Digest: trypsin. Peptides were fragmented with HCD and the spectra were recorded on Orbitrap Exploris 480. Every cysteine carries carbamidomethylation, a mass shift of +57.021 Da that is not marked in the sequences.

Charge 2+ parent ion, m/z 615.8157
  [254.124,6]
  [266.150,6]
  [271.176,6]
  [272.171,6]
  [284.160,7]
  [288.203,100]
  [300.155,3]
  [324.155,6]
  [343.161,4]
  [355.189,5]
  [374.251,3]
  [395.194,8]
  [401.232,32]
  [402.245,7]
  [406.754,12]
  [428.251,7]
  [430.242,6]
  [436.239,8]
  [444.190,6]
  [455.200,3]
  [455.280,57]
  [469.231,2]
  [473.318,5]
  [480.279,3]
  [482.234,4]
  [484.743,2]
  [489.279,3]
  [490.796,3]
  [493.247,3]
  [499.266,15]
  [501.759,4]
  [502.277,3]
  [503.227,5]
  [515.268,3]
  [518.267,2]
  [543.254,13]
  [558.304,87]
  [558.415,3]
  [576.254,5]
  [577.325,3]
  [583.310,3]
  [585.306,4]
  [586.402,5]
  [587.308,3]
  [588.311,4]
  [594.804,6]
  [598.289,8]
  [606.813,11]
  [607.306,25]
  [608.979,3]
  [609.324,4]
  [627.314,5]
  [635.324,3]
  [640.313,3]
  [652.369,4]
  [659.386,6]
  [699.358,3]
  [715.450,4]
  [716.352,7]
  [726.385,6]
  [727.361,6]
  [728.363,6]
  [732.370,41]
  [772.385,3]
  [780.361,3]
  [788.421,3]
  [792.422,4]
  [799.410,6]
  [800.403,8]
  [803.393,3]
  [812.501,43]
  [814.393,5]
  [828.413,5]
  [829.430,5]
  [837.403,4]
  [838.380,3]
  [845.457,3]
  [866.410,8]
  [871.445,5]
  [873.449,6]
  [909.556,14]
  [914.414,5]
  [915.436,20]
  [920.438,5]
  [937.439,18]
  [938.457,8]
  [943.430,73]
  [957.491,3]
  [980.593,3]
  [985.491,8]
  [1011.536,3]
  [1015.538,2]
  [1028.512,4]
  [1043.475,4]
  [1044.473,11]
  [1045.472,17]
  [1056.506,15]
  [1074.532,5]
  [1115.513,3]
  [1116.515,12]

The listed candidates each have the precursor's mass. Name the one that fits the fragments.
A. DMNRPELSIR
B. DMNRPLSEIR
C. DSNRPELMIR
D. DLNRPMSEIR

D fits best.

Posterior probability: 0.99
Fragment matches: y2-NH3 (271.176); y2 (288.203); b3 (343.161); b4-NH3 (482.234); y8-NH3^2 (493.247); b4 (499.266); y8^2 (501.759); y9^2 (558.304); parent-H2O^2 (606.813); parent-NH3^2 (607.306); y5 (635.324); a6 (699.358); b6 (727.361); y6 (732.370); b7 (814.393); y7-NH3 (871.445); a8 (915.436); b8 (943.430); y8-NH3 (985.491); b9 (1056.506)